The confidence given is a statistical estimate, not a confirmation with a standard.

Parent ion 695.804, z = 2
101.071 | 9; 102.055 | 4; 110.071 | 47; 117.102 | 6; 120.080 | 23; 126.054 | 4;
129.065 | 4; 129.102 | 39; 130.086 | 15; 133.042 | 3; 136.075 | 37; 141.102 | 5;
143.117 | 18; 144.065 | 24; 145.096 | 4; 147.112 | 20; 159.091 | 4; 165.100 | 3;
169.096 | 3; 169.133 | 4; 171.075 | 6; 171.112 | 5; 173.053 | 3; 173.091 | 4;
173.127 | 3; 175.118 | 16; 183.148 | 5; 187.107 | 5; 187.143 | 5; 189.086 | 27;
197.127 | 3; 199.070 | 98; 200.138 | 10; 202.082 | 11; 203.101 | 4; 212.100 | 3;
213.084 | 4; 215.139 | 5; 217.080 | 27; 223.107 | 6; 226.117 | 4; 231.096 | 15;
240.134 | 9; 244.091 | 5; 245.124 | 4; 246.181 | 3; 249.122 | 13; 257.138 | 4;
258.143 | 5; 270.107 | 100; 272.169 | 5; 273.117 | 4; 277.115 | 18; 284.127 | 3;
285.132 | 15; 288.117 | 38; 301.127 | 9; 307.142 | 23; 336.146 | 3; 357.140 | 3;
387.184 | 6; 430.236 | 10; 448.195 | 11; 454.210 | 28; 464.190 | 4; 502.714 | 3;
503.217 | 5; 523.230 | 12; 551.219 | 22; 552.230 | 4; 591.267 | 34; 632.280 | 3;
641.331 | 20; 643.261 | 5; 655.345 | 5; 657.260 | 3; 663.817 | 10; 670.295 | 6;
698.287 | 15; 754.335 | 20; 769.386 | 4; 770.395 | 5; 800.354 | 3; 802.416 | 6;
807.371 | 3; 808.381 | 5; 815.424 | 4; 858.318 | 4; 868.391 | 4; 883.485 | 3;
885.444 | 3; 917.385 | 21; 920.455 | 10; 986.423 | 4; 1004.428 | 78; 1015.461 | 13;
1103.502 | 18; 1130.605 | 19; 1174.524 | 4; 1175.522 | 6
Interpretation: DTAVSYYHFC(cam)K (0.90)
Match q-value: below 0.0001
Precursor neutral mass: 1389.593 Da
Stretches of unproven order: D1-T2
Peak labels:
  147.112 y1 +K
  307.142 y2 +C(cam)
  454.210 y3 +F
  591.267 y4 +H
  754.335 y5 +Y
  917.385 y6 +Y
  1004.428 y7 +S
  502.714 y7++
  1103.502 y8 +V
  1174.524 y9 +A
  217.080 b2 +DT
  288.117 b3 +A
  387.184 b4 +V
  800.354 b7 +SYY
  129.102 y1-H2O
  130.086 y1-NH3
  986.423 y7-H2O
  199.070 b2-H2O
  270.107 b3-H2O
  189.086 a2
  143.117 int. AV-CO
  145.096 int. TA-CO
  169.096 int. VS-H2O
  171.112 int. AV
  173.091 int. TA
  187.107 int. VS
  240.134 int. AVS-H2O
  257.138 int. HF-CO
  258.143 int. AVS
  285.132 int. HF
  301.127 int. YH
  448.195 int. YHF
  464.190 int. YYH
  551.219 int. SYYH
  110.071 imm. H
  120.080 imm. F
  133.042 imm. C(cam)
  136.075 imm. Y
  1175.522 y9 isotope

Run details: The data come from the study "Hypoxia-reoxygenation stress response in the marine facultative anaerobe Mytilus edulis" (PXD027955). Taxon: Mytilus edulis. The study tests how isolated mitochondria of the blue mussel respond to acute hypoxia-reoxygenation stress (10 min anoxia then 15 min reoxygenation) compared with normoxic controls. Enriched mitochondrial phosphoproteins were analysed by label-free LC-MS/MS in five biological replicates per condition. Experimental condition: material: digestive gland mitochondria; extract: phosphoprotein enrichment; treatment: normoxic control. The protein sample was treated with trypsin for digestion. Source instrument: Q Exactive.